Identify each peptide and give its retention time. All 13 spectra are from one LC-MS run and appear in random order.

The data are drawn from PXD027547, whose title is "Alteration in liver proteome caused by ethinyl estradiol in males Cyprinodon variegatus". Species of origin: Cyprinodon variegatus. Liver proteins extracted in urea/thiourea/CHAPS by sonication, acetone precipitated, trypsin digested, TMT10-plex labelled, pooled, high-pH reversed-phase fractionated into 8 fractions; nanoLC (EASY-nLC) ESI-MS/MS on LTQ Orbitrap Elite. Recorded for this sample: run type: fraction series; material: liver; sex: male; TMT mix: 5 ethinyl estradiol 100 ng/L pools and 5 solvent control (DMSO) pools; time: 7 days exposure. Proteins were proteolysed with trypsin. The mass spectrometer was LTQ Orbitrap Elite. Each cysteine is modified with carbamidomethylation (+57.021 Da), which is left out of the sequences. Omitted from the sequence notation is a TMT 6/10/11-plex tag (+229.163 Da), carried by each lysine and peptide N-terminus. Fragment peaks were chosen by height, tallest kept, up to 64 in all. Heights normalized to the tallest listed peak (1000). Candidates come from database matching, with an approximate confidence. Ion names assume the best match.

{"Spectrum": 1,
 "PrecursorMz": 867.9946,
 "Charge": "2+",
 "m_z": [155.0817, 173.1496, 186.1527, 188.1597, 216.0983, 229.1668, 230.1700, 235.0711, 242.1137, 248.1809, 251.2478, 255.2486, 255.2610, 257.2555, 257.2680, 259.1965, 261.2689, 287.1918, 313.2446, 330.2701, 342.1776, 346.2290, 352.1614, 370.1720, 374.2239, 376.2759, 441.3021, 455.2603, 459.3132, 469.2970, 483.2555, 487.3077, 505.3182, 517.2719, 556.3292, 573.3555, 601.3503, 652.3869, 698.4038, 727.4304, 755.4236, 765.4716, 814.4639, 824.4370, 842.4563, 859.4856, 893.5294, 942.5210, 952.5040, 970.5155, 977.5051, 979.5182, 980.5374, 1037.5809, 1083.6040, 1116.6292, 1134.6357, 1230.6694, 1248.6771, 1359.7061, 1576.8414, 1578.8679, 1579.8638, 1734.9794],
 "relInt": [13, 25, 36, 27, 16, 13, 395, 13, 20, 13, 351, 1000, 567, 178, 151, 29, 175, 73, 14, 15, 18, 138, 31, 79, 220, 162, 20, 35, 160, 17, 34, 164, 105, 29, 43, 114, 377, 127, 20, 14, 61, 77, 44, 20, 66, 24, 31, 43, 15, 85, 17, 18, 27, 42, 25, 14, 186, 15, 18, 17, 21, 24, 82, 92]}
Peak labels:
376.2759 → y(1) +K
505.3182 → y(2) +E
652.3869 → y(3) +F
765.4716 → y(4) +L
893.5294 → y(5) +Q
1037.5809 → y(7) +GS
1134.6357 → y(8) +P
1248.6771 → y(9) +N
287.1918 → b(1) +G
374.2239 → b(2) +S
487.3077 → b(3) +L
601.3503 → b(4) +N
698.4038 → b(5) +P
755.4236 → b(6) +G
842.4563 → b(7) +S
970.5155 → b(8) +Q
1083.6040 → b(9) +L
1230.6694 → b(10) +F
1359.7061 → b(11) +E
1116.6292 → y(8)-H2O
469.2970 → b(3)-H2O
952.5040 → b(8)-H2O
259.1965 → a(1)
346.2290 → a(2)
459.3132 → a(3)
573.3555 → a(4)
727.4304 → a(6)
814.4639 → a(7)
942.5210 → a(8)
859.4856 → parent-NH3++
1734.9794 → parent
242.1137 → internal-PGS
370.1720 → internal-PGSQ
483.2555 → internal-PGSQL
230.1700 → whole tag
Proposed sequence: GSLNPGSQLFEK
Certainty: 99%
Other contenders: none
Recorded at 116.9 min

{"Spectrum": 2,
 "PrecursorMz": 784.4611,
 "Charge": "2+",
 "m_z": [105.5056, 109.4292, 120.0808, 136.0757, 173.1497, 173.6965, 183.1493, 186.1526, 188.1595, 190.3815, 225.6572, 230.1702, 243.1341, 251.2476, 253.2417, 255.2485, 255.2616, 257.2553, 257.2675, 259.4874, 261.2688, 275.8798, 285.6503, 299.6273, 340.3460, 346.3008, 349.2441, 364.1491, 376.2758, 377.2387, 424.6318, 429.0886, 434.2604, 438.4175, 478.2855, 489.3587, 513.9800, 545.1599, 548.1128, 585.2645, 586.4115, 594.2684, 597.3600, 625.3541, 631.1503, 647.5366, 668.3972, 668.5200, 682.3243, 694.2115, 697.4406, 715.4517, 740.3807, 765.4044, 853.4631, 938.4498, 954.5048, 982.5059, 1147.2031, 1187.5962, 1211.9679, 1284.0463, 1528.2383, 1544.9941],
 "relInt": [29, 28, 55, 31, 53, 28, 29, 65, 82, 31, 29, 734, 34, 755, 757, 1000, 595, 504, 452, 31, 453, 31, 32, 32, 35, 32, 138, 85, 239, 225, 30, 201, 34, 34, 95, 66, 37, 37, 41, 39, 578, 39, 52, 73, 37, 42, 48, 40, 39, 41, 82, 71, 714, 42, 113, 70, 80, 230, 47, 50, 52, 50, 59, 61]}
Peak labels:
376.2758 → y(1) +K
489.3587 → y(2) +L
586.4115 → y(3) +P
715.4517 → y(4) +E
377.2387 → b(1) +F
478.2855 → b(2) +T
625.3541 → b(3) +F
740.3807 → b(4) +D
853.4631 → b(5) +L
982.5059 → b(6) +E
697.4406 → y(4)-H2O
349.2441 → a(1)
597.3600 → a(3)
364.1491 → internal-TFD
120.0808 → F immonium
230.1702 → whole tag
Proposed sequence: FTFDLEPLK
Certainty: 99%
Other contenders: none
Recorded at 160.7 min

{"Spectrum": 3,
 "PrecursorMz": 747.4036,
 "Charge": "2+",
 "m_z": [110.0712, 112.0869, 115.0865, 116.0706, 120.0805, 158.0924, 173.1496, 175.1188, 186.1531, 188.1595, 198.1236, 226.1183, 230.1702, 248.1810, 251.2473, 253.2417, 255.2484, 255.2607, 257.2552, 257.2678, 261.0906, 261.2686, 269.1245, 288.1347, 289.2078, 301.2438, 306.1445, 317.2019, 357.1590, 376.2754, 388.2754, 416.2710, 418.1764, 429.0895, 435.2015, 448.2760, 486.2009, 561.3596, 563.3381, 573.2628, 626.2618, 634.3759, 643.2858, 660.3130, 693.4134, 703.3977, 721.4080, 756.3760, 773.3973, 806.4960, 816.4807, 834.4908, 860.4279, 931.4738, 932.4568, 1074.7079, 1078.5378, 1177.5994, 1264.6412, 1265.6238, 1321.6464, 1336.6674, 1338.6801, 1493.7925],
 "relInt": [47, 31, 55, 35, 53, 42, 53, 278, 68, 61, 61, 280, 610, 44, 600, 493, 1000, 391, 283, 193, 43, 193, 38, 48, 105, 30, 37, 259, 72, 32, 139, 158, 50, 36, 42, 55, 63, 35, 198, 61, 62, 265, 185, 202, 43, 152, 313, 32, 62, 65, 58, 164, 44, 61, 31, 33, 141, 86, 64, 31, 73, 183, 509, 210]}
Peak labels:
175.1188 → y(1) +R
435.2015 → y(3) +ME
660.3130 → y(5) +PQ
773.3973 → y(6) +L
860.4279 → y(7) +S
931.4738 → y(8) +A
1078.5378 → y(9) +F
1177.5994 → y(10) +V
317.2019 → b(1) +S
416.2710 → b(2) +V
563.3381 → b(3) +F
634.3759 → b(4) +A
721.4080 → b(5) +S
834.4908 → b(6) +L
158.0924 → y(1)-NH3
418.1764 → y(3)-NH3
643.2858 → y(5)-NH3
756.3760 → y(6)-NH3
703.3977 → b(5)-H2O
816.4807 → b(6)-H2O
289.2078 → a(1)
388.2754 → a(2)
693.4134 → a(5)
806.4960 → a(6)
1493.7925 → parent
288.1347 → internal-FAS-H2O
306.1445 → internal-FAS
357.1590 → internal-PQM
486.2009 → internal-PQME
112.0869 → R-NH3 immonium
120.0805 → F immonium
230.1702 → whole tag
Proposed sequence: SVFASLPQMER
Certainty: 99%
Other contenders: none
Recorded at 124.3 min

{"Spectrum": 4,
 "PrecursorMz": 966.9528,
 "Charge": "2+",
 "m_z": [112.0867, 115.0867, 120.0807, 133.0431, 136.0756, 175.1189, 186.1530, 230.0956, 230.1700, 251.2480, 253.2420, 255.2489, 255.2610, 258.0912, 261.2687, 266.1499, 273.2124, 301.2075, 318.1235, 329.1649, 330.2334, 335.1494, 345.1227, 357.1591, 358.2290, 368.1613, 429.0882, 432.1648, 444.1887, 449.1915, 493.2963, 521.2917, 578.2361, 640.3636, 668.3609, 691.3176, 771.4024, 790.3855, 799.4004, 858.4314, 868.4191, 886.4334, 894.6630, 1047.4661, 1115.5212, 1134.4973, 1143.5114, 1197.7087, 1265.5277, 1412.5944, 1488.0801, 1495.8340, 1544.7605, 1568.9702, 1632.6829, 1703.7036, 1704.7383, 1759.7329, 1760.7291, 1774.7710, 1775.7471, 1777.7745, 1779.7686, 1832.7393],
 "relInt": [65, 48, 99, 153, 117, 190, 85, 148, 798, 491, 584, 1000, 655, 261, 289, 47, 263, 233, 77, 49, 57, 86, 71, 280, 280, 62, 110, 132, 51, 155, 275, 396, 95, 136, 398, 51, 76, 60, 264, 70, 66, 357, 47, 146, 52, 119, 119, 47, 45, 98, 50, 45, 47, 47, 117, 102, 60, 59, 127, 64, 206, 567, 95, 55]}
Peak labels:
175.1189 → y(1) +R
335.1494 → y(2) +C
449.1915 → y(3) +N
578.2361 → y(4) +E
691.3176 → y(5) +L
790.3855 → y(6) +V
1047.4661 → y(8) +PC
1134.4973 → y(9) +S
1265.5277 → y(10) +M
1412.5944 → y(11) +F
1632.6829 → y(13) +GY
301.2075 → b(1) +A
358.2290 → b(2) +G
521.2917 → b(3) +Y
668.3609 → b(4) +F
799.4004 → b(5) +M
886.4334 → b(6) +S
1143.5114 → b(8) +PC
318.1235 → y(2)-NH3
432.1648 → y(3)-NH3
868.4191 → b(6)-H2O
273.2124 → a(1)
330.2334 → a(2)
493.2963 → a(3)
640.3636 → a(4)
771.4024 → a(5)
858.4314 → a(6)
1115.5212 → a(8)
345.1227 → internal-SPC
357.1591 → internal-PCV
368.1613 → internal-GYF
444.1887 → internal-SPCV
112.0867 → R-NH3 immonium
120.0807 → F immonium
133.0431 → C(cam) immonium
136.0756 → Y immonium
230.1700 → whole tag
Proposed sequence: AGYFMSPCVLENCR
Certainty: 99%
Other contenders: none
Recorded at 130.0 min

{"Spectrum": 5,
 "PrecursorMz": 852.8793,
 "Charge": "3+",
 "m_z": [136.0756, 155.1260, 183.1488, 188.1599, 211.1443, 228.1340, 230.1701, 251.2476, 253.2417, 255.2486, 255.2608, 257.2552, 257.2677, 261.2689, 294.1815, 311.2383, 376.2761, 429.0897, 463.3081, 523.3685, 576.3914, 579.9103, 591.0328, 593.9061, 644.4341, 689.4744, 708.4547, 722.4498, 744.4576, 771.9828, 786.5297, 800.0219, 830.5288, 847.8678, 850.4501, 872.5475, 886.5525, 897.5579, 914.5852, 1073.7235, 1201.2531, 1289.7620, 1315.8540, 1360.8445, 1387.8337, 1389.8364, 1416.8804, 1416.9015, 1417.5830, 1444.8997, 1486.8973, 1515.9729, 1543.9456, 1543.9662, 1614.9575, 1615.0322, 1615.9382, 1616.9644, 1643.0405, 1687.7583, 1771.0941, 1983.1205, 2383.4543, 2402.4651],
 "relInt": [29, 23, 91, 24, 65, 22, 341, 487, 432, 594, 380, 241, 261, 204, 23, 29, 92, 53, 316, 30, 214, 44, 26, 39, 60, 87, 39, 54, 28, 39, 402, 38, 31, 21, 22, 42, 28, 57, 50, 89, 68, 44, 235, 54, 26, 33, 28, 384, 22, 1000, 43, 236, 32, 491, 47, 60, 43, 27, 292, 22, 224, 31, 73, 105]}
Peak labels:
376.2761 → y(1) +K
463.3081 → y(2) +S
576.3914 → y(3) +I
689.4744 → y(4) +I
786.5297 → y(5) +P
914.5852 → y(6) +Q
1073.7235 → b(3) +KKE
593.9061 → b(4)++ +L
1315.8540 → b(5) +E
1444.8997 → b(6) +E
1543.9662 → b(7) +V
1643.0405 → b(8) +V
1771.0941 → b(9) +Q
897.5579 → y(6)-NH3
1416.9015 → a(6)
1515.9729 → a(7)
1615.0322 → a(8)
183.1488 → internal-PI-CO
211.1443 → internal-PI
228.1340 → internal-VQ
230.1701 → whole tag
Proposed sequence: KKELEEVVQPIISK
Certainty: 99%
Other contenders: none
Recorded at 121.4 min

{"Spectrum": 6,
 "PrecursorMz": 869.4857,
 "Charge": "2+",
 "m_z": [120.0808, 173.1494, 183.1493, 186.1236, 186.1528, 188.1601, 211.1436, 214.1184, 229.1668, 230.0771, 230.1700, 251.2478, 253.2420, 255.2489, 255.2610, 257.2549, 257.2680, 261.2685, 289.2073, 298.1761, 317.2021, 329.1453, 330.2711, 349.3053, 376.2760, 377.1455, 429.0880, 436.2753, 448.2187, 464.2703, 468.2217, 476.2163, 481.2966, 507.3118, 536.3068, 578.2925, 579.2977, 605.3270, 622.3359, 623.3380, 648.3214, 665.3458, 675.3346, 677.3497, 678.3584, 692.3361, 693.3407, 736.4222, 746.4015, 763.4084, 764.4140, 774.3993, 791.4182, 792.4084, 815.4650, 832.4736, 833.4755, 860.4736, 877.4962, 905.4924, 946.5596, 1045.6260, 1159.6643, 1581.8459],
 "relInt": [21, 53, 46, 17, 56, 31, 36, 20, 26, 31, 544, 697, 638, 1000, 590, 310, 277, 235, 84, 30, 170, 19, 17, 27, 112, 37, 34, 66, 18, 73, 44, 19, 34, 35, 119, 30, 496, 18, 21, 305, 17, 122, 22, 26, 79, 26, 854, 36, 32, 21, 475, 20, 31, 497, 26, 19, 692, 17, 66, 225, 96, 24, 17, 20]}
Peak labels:
376.2760 → y(1) +K
536.3068 → y(2) +C
623.3380 → y(3) +S
736.4222 → y(4) +I
833.4755 → y(5) +P
946.5596 → y(6) +I
1045.6260 → y(7) +V
1159.6643 → y(8) +N
317.2021 → b(1) +S
464.2703 → b(2) +F
579.2977 → b(3) +D
693.3407 → b(4) +N
792.4084 → b(5) +V
905.4924 → b(6) +I
605.3270 → y(3)-H2O
815.4650 → y(5)-H2O
675.3346 → b(4)-H2O
774.3993 → b(5)-H2O
289.2073 → a(1)
436.2753 → a(2)
665.3458 → a(4)
764.4140 → a(5)
877.4962 → a(6)
860.4736 → parent-H2O++
183.1493 → internal-IP-CO
186.1236 → internal-NV-CO
211.1436 → internal-IP
214.1184 → internal-NV
230.0771 → internal-DN
298.1761 → internal-PIS
329.1453 → internal-DNV
377.1455 → internal-FDN
476.2163 → internal-FDNV
120.0808 → F immonium
230.1700 → whole tag
Proposed sequence: SFDNVIPISCK
Certainty: 99%
Other contenders: none
Recorded at 127.4 min

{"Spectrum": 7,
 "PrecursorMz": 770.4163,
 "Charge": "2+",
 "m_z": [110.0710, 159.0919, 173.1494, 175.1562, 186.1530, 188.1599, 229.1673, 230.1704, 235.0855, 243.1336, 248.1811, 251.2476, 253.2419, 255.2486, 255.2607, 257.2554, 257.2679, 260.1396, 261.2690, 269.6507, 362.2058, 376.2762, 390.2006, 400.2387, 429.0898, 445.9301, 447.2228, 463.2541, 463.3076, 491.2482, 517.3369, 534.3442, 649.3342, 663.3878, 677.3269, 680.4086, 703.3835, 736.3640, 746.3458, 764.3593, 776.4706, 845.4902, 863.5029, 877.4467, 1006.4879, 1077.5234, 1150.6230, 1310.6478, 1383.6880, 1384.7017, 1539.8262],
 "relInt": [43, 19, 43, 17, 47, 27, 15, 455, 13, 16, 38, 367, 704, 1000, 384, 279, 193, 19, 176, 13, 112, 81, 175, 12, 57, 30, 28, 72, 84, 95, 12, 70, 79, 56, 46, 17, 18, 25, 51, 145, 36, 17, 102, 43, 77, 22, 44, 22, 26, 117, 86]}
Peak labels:
376.2762 → y(1) +K
463.3076 → y(2) +S
534.3442 → y(3) +A
663.3878 → y(4) +E
776.4706 → y(5) +L
863.5029 → y(6) +S
1150.6230 → y(8) +TW
390.2006 → b(1) +C
491.2482 → b(2) +T
677.3269 → b(3) +W
764.3593 → b(4) +S
877.4467 → b(5) +L
1006.4879 → b(6) +E
1077.5234 → b(7) +A
845.4902 → y(6)-H2O
746.3458 → b(4)-H2O
362.2058 → a(1)
463.2541 → a(2)
649.3342 → a(3)
736.3640 → a(4)
1539.8262 → parent
159.0919 → W immonium
230.1704 → whole tag
Proposed sequence: CTWSLEASK
Certainty: 99%
Other contenders: none
Recorded at 103.2 min

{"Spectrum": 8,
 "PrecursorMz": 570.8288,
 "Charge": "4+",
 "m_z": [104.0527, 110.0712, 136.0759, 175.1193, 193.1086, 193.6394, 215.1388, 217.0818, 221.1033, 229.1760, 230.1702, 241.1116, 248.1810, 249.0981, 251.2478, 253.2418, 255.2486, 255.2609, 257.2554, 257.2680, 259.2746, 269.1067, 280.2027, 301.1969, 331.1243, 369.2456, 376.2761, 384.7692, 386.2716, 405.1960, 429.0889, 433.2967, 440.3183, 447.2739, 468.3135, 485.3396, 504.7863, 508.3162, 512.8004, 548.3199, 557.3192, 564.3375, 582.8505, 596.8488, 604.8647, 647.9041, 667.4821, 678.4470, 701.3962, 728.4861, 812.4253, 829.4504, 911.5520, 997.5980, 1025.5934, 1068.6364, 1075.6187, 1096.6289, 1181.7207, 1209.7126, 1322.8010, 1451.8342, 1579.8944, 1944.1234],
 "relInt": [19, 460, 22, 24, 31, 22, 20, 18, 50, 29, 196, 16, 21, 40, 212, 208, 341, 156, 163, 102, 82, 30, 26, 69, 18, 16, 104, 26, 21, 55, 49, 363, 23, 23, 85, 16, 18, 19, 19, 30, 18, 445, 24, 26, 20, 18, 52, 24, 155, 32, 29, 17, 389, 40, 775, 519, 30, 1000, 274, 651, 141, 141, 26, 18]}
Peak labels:
376.2761 → y(1) +K
433.2967 → y(2) +G
564.3375 → y(3) +M
701.3962 → y(4) +H
829.4504 → y(5) +Q
386.2716 → b(1) +R
193.6394 → b(1)++
485.3396 → b(2) +V
911.5520 → b(6)
1025.5934 → b(7) +N
1096.6289 → b(8) +A
1209.7126 → b(9) +L
1322.8010 → b(10) +I
1451.8342 → b(11) +E
1579.8944 → b(12) +Q
812.4253 → y(5)-NH3
468.3135 → b(2)-NH3
678.4470 → b(4)-NH3
447.2739 → b(6)-H2O++
504.7863 → b(7)-NH3++
596.8488 → b(9)-NH3++
997.5980 → a(7)
1068.6364 → a(8)
1181.7207 → a(9)
215.1388 → internal-LT
217.0818 → internal-TD
241.1116 → internal-HM-CO
269.1067 → internal-HM
331.1243 → internal-TDN
104.0527 → M immonium
110.0712 → H immonium
230.1702 → whole tag
Proposed sequence: RVPLTDNALIEQHMGK
Certainty: 99%
Other contenders: none
Recorded at 96.7 min

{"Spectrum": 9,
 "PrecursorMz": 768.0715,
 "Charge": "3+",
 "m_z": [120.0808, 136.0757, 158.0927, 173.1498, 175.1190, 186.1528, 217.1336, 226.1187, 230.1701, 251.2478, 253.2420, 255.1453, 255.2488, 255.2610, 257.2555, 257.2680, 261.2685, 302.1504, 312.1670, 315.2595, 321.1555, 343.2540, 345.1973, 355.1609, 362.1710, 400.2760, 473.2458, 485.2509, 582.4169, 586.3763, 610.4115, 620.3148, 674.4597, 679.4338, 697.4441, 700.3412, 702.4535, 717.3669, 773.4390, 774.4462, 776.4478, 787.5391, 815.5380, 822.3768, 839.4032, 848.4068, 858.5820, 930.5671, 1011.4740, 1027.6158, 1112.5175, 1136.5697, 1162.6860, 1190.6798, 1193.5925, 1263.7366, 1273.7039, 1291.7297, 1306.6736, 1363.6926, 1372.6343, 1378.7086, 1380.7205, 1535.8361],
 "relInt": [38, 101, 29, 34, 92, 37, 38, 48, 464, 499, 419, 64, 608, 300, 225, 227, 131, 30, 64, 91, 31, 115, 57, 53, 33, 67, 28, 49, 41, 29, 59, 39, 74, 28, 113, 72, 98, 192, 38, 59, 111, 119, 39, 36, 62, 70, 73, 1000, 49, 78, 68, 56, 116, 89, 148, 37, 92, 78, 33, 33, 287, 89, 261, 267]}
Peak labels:
175.1190 → y(1) +R
473.2458 → y(5)
620.3148 → y(6) +F
717.3669 → y(7) +P
848.4068 → y(8) +M
1011.4740 → y(9) +Y
1112.5175 → y(10) +T
1372.6343 → y(12) +PY
345.1973 → b(1) +D
702.4535 → b(2) +K
815.5380 → b(3) +I
930.5671 → b(4) +D
1027.6158 → b(5) +P
1190.6798 → b(6) +Y
1291.7297 → b(7) +T
158.0927 → y(1)-NH3
255.1453 → y(2)-NH3
312.1670 → y(3)-NH3
302.1504 → y(6)-NH3++
700.3412 → y(7)-NH3
674.4597 → a(2)
787.5391 → a(3)
1162.6860 → a(6)
1263.7366 → a(7)
362.1710 → internal-PYT
586.3763 → internal-KID
120.0808 → F immonium
136.0757 → Y immonium
230.1701 → whole tag
Proposed sequence: DKIDPYTYMPFGSGPR
Certainty: 99%
Other contenders: none
Recorded at 132.0 min

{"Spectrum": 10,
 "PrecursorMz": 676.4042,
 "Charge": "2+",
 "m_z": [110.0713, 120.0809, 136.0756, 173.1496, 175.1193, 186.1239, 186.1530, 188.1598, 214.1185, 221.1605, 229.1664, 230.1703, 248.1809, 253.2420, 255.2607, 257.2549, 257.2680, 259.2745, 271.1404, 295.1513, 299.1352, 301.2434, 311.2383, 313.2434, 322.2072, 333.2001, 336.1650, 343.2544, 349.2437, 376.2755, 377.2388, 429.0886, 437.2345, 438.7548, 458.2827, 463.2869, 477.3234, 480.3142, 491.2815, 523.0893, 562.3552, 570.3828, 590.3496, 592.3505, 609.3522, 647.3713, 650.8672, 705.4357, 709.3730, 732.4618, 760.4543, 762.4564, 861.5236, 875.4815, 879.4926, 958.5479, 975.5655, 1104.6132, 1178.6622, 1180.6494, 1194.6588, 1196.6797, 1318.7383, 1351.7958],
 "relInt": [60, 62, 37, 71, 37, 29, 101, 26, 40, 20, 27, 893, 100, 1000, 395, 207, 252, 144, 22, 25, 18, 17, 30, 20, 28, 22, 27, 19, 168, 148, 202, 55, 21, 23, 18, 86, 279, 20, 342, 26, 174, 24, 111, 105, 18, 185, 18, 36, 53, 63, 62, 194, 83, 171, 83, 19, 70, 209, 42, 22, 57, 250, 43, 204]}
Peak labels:
376.2755 → y(1) +K
477.3234 → y(2) +T
592.3505 → y(3) +D
705.4357 → y(4) +I
762.4564 → y(5) +G
861.5236 → y(6) +V
975.5655 → y(7) +N
377.2388 → b(1) +F
491.2815 → b(2) +N
590.3496 → b(3) +V
647.3713 → b(4) +G
760.4543 → b(5) +I
875.4815 → b(6) +D
958.5479 → y(7)-NH3
349.2437 → a(1)
463.2869 → a(2)
562.3552 → a(3)
732.4618 → a(5)
1351.7958 → parent
271.1404 → internal-NVG
120.0809 → F immonium
230.1703 → whole tag
Proposed sequence: FNVGIDTK
Certainty: 99%
Other contenders: none
Recorded at 109.3 min

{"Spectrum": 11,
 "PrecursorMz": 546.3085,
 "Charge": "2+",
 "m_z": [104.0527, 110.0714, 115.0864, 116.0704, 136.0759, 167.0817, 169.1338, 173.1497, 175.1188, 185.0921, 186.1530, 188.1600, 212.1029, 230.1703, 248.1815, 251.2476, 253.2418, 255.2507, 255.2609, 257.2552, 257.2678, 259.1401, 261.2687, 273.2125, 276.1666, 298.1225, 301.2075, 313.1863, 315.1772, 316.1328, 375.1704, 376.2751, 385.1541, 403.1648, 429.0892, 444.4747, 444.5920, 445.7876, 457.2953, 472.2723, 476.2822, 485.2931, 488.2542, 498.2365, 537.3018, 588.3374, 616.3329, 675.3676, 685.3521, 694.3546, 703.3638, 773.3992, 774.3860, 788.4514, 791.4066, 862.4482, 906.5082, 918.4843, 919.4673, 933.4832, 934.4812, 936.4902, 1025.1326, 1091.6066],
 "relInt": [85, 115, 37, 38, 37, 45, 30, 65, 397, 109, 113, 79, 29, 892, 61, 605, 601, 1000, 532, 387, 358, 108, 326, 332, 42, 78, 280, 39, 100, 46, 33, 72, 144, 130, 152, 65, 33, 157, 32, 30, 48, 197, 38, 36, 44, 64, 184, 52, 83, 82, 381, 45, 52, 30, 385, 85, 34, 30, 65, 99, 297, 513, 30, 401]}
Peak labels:
175.1188 → y(1) +R
276.1666 → y(2) +T
476.2822 → y(4) +SI
694.3546 → y(6) +SM
791.4066 → y(7) +P
301.2075 → b(1) +A
485.2931 → b(3) +PS
616.3329 → b(4) +M
703.3638 → b(5) +S
259.1401 → y(2)-NH3
773.3992 → y(7)-H2O
774.3860 → y(7)-NH3
685.3521 → b(5)-H2O
273.2125 → a(1)
457.2953 → a(3)
588.3374 → a(4)
675.3676 → a(5)
537.3018 → parent-H2O++
1091.6066 → parent
298.1225 → internal-PSM-H2O
316.1328 → internal-PSM
403.1648 → internal-PSMS
104.0527 → M immonium
230.1703 → whole tag
Proposed sequence: APSMSITR
Certainty: 99%
Other contenders: none
Recorded at 72.2 min

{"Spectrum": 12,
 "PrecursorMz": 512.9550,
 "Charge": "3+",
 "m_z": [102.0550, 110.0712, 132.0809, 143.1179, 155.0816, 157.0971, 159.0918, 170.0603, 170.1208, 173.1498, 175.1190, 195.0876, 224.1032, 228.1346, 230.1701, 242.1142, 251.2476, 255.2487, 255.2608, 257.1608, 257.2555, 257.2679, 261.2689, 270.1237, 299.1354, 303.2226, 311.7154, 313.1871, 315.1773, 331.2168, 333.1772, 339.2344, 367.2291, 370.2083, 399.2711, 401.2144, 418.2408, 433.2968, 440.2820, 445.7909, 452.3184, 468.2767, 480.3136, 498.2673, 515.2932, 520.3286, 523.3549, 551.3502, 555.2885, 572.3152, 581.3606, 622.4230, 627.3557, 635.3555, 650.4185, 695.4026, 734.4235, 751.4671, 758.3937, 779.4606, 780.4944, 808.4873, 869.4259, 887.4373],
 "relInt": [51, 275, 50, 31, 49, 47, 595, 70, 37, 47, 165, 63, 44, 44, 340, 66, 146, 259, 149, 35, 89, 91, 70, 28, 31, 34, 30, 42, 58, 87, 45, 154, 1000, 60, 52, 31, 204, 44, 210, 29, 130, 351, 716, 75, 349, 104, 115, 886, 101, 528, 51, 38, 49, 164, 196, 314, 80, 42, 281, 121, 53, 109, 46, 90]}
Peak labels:
175.1190 → y(1) +R
418.2408 → y(4) +SGV
515.2932 → y(5) +P
572.3152 → y(6) +G
758.3937 → y(7) +W
887.4373 → y(8) +E
367.2291 → b(1) +H
480.3136 → b(2) +L
551.3502 → b(3) +A
650.4185 → b(4) +V
779.4606 → b(5) +E
257.1608 → y(2)-NH3
401.2144 → y(4)-NH3
498.2673 → y(5)-NH3
555.2885 → y(6)-NH3
869.4259 → y(8)-H2O
339.2344 → a(1)
452.3184 → a(2)
523.3549 → a(3)
622.4230 → a(4)
751.4671 → a(5)
155.0816 → internal-GP
157.0971 → internal-GV
224.1032 → internal-GPS-H2O
242.1142 → internal-GPS
299.1354 → internal-GPSG
102.0550 → E immonium
110.0712 → H immonium
159.0918 → W immonium
230.1701 → whole tag
Proposed sequence: HLAVEWGPSGVR
Certainty: 99%
Other contenders: none
Recorded at 92.4 min

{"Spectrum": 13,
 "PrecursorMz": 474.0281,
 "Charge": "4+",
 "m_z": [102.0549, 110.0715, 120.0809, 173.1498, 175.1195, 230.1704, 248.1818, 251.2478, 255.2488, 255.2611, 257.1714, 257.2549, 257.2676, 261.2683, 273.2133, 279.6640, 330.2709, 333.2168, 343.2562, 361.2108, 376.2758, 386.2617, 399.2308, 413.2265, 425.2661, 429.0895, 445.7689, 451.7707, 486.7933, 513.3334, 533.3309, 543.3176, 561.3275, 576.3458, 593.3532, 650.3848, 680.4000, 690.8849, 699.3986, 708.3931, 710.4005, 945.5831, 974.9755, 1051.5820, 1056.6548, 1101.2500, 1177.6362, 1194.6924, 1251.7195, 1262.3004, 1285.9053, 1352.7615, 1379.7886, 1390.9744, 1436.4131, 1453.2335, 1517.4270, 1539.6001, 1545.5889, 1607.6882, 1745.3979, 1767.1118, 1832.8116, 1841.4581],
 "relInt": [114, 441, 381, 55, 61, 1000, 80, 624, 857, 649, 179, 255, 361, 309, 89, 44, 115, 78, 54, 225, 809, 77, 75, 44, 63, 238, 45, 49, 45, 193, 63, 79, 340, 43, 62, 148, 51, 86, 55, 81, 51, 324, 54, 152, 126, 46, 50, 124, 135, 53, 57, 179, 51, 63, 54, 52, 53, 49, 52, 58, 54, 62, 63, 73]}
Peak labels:
376.2758 → y(1) +K
513.3334 → y(2) +H
257.1714 → y(2)++
699.3986 → y(4) +GE
1056.6548 → y(5) +K
593.3532 → y(6)++ +E
710.4005 → y(8)++ +SF
361.2108 → b(1) +M
561.3275 → b(3) +LS
708.3931 → b(4) +F
1194.6924 → b(6) +EK
1251.7195 → b(7) +G
690.8849 → b(8)++ +E
543.3176 → b(3)-H2O
333.2168 → a(1)
533.3309 → a(3)
680.4000 → a(4)
102.0549 → E immonium
110.0715 → H immonium
120.0809 → F immonium
230.1704 → whole tag
Proposed sequence: MLSFEKGEHK
Certainty: 99%
Other contenders: none
Recorded at 83.0 min